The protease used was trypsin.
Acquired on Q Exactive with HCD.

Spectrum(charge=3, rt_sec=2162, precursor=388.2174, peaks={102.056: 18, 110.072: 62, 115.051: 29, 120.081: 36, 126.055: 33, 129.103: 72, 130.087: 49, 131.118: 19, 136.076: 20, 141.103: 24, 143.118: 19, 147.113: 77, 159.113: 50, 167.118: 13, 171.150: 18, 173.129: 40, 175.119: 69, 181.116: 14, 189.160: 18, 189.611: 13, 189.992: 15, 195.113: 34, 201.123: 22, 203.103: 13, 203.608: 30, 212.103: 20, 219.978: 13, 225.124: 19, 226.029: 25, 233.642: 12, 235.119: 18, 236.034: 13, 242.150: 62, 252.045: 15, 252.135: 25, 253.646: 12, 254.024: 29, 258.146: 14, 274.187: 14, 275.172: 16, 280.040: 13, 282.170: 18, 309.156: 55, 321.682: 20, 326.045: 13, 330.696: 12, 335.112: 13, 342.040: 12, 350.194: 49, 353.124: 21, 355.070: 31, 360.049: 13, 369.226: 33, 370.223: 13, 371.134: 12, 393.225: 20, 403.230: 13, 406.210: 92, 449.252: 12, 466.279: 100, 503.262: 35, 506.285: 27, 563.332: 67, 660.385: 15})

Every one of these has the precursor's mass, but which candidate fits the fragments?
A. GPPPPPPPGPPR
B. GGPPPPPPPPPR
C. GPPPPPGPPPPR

B fits best. The number of matched b and y ions is 3 for A, 13 for B and 7 for C.

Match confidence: 99%
Peak annotations:
115.051,b2
175.119,y1
212.103,b3
233.642,y4 2+
252.135,internal-GPP
282.170,y5 2+
309.156,b4
330.696,y6 2+
369.226,y3
406.210,b5
449.252,y4-NH3
466.279,y4
503.262,b6
563.332,y5
660.385,y6